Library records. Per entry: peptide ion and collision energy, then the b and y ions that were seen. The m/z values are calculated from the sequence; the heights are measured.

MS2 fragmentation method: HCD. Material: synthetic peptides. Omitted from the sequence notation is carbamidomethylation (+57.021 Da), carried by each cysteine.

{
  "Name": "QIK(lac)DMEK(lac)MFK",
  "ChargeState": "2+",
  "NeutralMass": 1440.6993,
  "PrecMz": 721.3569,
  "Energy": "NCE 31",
  "data": {"147.113": [62, "y1"],"242.150": [28, "b2"],"294.181": [46, "y2"],"409.192": [1, "b6^2"],"442.266": [11, "b3"],"600.786": [12, "y8^2"],"625.338": [34, "y4"],"754.380": [22, "y5"],"817.376": [7, "b6"],"885.421": [44, "y6"],"1000.448": [100, "y7"],"1200.564": [65, "y8"],"1295.601": [1, "b9"],"1313.648": [5, "y9"]}
}

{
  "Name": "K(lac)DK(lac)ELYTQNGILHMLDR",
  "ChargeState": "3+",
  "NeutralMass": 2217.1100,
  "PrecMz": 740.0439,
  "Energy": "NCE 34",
  "data": {"175.119": [100, "y1"],"290.146": [11, "y2"],"316.150": [57, "b2"],"403.230": [24, "y3"],"461.232": [14, "b6^2"],"516.266": [46, "b3"],"534.270": [39, "y4"],"645.309": [34, "b4"],"649.338": [17, "y11^2"],"671.329": [75, "y5"],"730.869": [13, "y12^2"],"758.393": [20, "b5"],"784.413": [64, "y6"],"897.497": [15, "y7"],"954.519": [40, "y8"],"1068.562": [53, "y9"],"1196.620": [16, "y10"],"1297.668": [27, "y11"]}
}

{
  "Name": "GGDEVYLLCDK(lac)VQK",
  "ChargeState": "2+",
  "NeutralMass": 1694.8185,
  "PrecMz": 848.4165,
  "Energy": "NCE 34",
  "data": {"115.050": [11, "b2"],"147.113": [18, "y1"],"230.077": [100, "b3"],"275.171": [29, "y2"],"359.120": [98, "b4"],"374.240": [42, "y3"],"458.188": [37, "b5"],"574.356": [61, "y4"],"621.251": [17, "b6"],"689.383": [36, "y5"],"734.336": [14, "b7"]}
}

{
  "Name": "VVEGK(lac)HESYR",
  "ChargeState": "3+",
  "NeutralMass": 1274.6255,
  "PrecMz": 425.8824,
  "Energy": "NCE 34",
  "data": {"175.119": [63, "y1"],"199.144": [9, "b2"],"338.182": [15, "y2"],"346.162": [21, "y5^2"],"425.214": [100, "y3"],"426.217": [23, "b7^2"],"554.257": [39, "y4"],"691.316": [38, "y5"]}
}

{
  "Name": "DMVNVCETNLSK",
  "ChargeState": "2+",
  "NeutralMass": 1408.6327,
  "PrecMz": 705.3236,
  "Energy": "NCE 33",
  "data": {"147.113": [97, "y1"],"234.145": [39, "y2"],"247.075": [100, "b2"],"346.143": [16, "b3"],"347.229": [13, "y3"],"559.254": [16, "b5"],"562.320": [31, "y5"],"691.362": [31, "y6"],"851.393": [89, "y7"],"950.461": [34, "y8"],"1064.504": [41, "y9"]}
}

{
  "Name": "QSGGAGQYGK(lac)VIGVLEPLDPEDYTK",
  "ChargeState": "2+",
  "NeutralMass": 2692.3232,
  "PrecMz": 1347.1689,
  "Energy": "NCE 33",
  "data": {"147.113": [6, "y1"],"411.224": [9, "y3"],"458.199": [6, "b6"],"526.251": [10, "y4"],"752.346": [100, "y6"],"806.343": [8, "b9"],"867.373": [11, "y7"],"1077.510": [69, "y9"],"1206.552": [13, "y10"],"1319.637": [9, "y11"],"1475.726": [18, "y13"],"1588.810": [7, "y14"]}
}

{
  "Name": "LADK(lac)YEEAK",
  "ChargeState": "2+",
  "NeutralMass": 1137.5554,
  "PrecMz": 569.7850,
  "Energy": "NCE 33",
  "data": {"147.113": [20, "y1"],"185.128": [33, "b2"],"218.150": [23, "y2"],"300.155": [7, "b3"],"347.193": [15, "y3"],"420.211": [5, "y6^2"],"476.235": [22, "y4"],"477.724": [6, "y7^2"],"500.271": [4, "b4"],"513.243": [4, "y8^2"],"639.298": [53, "y5"],"663.335": [1, "b5"],"792.377": [2, "b6"],"839.415": [31, "y6"],"954.441": [100, "y7"],"1025.479": [74, "y8"]}
}

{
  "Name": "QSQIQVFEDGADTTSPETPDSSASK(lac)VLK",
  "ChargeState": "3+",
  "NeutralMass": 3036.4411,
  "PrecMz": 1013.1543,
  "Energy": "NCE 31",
  "data": {"147.113": [16, "y1"],"216.098": [8, "b2"],"260.197": [15, "y2"],"344.156": [17, "b3"],"359.229": [1, "y6^2"],"359.265": [7, "y3"],"457.241": [19, "b4"],"552.301": [26, "y10^2"],"559.381": [5, "y4"],"585.299": [18, "b5"],"602.825": [16, "y11^2"],"646.413": [7, "y5"],"667.346": [30, "y12^2"],"684.367": [36, "b6"],"715.872": [53, "y13^2"],"717.451": [6, "y6"],"759.388": [16, "y14^2"],"804.483": [8, "y7"],"809.912": [1, "y15^2"],"831.436": [8, "b7"],"891.515": [13, "y8"],"960.479": [4, "b8"],"1006.542": [13, "y9"],"1039.492": [1, "y20^2"],"1075.505": [5, "b9"],"1103.594": [100, "y10"],"1132.527": [1, "b10"],"1177.548": [4, "y22^2"],"1203.564": [7, "b11"],"1204.642": [19, "y11"],"1291.111": [1, "y24^2"],"1318.591": [4, "b12"],"1333.685": [2, "y12"],"1419.639": [2, "b13"],"1430.737": [65, "y13"],"1517.769": [15, "y14"],"1520.686": [1, "b14"],"1607.718": [2, "b15"],"1618.817": [3, "y15"],"1719.865": [1, "y16"],"1833.814": [1, "b17"],"1962.950": [1, "y19"]}
}

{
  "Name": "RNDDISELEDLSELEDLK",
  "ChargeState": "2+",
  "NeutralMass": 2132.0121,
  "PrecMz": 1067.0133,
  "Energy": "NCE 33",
  "data": {"147.113": [65, "y1"],"260.197": [98, "y2"],"271.151": [7, "b2"],"375.224": [38, "y3"],"386.178": [29, "b3"],"501.205": [73, "b4"],"504.266": [24, "y4"],"594.262": [20, "b10^2"],"614.289": [25, "b5"],"617.350": [32, "y5"],"694.320": [8, "b12^2"],"701.321": [10, "b6"],"830.364": [46, "b7"],"833.425": [20, "y7"],"943.448": [25, "b8"],"946.509": [30, "y8"],"1061.536": [12, "y9"],"1072.491": [45, "b9"],"1187.517": [100, "b10"],"1190.579": [10, "y10"],"1300.602": [34, "b11"],"1303.663": [11, "y11"],"1387.634": [18, "b12"],"1516.676": [43, "b13"],"1758.803": [13, "b15"],"1873.830": [41, "b16"]}
}

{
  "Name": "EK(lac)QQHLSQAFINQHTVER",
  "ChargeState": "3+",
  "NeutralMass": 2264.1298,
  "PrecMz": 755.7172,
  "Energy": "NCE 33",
  "data": {"175.119": [43, "y1"],"321.172": [12, "y5^2"],"330.166": [13, "b2"],"362.175": [7, "b5^2"],"403.230": [13, "y3"],"442.223": [17, "y7^2"],"498.765": [17, "y8^2"],"504.278": [31, "y4"],"526.262": [18, "b8^2"],"561.781": [23, "b9^2"],"607.817": [10, "y10^2"],"641.337": [58, "y5"],"715.363": [10, "y12^2"],"769.395": [27, "y6"],"771.905": [10, "y13^2"],"836.426": [17, "b6"],"840.434": [25, "y14^2"],"883.438": [100, "y7"],"923.458": [26, "b7"],"996.522": [34, "y8"],"1122.554": [17, "b9"],"1143.591": [23, "y9"],"1214.628": [14, "y10"],"1269.622": [22, "b10"],"1382.706": [12, "b11"],"1429.718": [14, "y12"]}
}

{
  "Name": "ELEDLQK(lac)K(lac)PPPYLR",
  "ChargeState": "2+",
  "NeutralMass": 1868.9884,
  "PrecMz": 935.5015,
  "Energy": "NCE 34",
  "data": {"175.119": [21, "y1"],"243.134": [6, "b2"],"288.203": [4, "y2"],"487.203": [5, "b4"],"548.319": [5, "y4"],"600.288": [3, "b5"],"645.372": [16, "y5"],"728.346": [1, "b6"],"742.425": [100, "y6"],"928.462": [5, "b7"],"942.541": [18, "y7"],"1142.657": [11, "y8"],"1270.715": [5, "y9"]}
}

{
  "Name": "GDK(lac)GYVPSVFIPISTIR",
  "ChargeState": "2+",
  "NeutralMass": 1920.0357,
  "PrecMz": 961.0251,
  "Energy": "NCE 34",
  "data": {"173.056": [1, "b2"],"175.119": [4, "y1"],"288.203": [1, "y2"],"373.172": [8, "b3"],"430.193": [5, "b4"],"476.283": [2, "y4"],"593.257": [9, "b5"],"686.420": [21, "y6"],"692.325": [4, "b6"],"799.504": [4, "y7"],"946.572": [9, "y8"],"1045.641": [2, "y9"],"1132.672": [4, "y10"],"1229.725": [100, "y11"],"1328.794": [11, "y12"],"1491.857": [2, "y13"],"1548.878": [4, "y14"]}
}

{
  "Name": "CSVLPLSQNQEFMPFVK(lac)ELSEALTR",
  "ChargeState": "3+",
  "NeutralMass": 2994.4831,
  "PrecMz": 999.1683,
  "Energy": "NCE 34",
  "data": {"175.119": [100, "y1"],"460.288": [29, "y4"],"589.330": [21, "y5"],"676.362": [29, "y6"],"918.489": [38, "y8"],"1118.605": [48, "y9"],"1217.674": [35, "y10"],"1461.795": [81, "y12"]}
}

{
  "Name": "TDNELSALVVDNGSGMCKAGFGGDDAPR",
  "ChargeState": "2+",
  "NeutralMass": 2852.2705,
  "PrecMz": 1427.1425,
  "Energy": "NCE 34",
  "data": {"175.119": [30, "y1"],"272.172": [59, "y2"],"343.209": [100, "y3"],"458.236": [59, "y4"],"573.263": [7, "y5"],"630.284": [45, "y6"],"1525.652": [15, "y15"]}
}